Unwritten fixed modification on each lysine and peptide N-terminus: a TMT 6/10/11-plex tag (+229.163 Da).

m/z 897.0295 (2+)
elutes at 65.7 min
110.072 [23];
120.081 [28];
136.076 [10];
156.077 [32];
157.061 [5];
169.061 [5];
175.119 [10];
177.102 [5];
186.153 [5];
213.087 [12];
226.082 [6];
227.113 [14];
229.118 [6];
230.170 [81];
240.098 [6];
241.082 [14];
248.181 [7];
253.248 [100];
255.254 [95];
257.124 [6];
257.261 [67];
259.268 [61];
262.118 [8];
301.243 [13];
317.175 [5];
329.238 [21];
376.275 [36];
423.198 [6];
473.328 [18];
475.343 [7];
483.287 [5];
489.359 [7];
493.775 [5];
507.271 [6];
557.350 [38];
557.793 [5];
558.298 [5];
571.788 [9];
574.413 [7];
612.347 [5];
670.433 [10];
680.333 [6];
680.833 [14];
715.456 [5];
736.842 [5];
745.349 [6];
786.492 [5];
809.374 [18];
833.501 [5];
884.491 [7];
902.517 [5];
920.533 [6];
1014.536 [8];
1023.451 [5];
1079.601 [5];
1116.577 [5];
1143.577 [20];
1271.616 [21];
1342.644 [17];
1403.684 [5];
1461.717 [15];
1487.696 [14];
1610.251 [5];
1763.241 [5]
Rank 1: VIDLYSSPDVVK (99%)
PTMs: only the fixed ones; Calculated mass: 1792.0388 Da; Explained intensity: 24%; Bonds covered: 9 of 11; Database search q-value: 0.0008; Observed mass: 1792.044 Da
Peak annotations:
136.076: immonium Y
230.170: intact tag
301.243: a1
329.238: b1
376.275: y1
475.343: y2
557.350: b3
574.413: y3
670.433: b4
786.492: y5
833.501: b5
902.517: b6-H2O
920.533: b6

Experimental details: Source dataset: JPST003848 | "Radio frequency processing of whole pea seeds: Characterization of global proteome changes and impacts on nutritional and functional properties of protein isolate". Organism(s): Lathyrus oleraceus subsp. oleraceus. Recorded for this sample: material: seed protein isolate. Proteolysis: trypsin. The instrument used was Q Exactive.